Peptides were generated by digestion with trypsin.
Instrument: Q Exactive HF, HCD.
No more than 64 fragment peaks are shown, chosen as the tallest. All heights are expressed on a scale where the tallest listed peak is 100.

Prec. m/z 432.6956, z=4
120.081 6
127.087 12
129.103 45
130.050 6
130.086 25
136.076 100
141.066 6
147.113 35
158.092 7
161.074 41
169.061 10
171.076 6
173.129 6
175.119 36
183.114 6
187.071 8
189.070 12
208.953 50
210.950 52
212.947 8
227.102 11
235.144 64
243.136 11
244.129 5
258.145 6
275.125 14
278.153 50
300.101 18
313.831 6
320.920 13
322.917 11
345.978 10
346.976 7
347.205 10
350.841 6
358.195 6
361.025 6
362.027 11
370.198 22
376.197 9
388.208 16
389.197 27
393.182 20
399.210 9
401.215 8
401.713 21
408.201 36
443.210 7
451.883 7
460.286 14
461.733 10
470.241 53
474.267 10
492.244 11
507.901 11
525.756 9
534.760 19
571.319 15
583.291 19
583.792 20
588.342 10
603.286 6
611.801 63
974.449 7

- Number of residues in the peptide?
  16 amino acid residues.

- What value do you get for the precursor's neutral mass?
  By the relation M = (m/z − 1.00728) × 4, M is 1726.753 Da.

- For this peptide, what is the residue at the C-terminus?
  Arginine [R].

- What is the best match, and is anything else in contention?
  GMEGMGPEHSSARPER
Certainty: confident, 99%
Other contenders: -

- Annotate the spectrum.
  y1 175.119; y3 401.215; y6++ 358.195; y7++ 401.713; y8++ 470.241; y8+++ 313.831; y9++ 534.760; y10++ 583.291; y10+++ 389.197; y11++ 611.801; y11+++ 408.201; y12+++ 451.883; b2 189.070; y1-NH3 158.092; y8-NH3++ 461.733; y9-H2O++ 525.756; y11-NH3++ 603.286; b3-H2O 300.101; a2 161.074; y10++ M+1 583.792

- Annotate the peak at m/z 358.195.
  Peak m/z 358.195 -> y6++: the last 6 residues (SARPER), charge 2+.

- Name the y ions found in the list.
  y1, y3, y6, y7, y8, y9, y10, y11 and y12.

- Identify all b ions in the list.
  b2.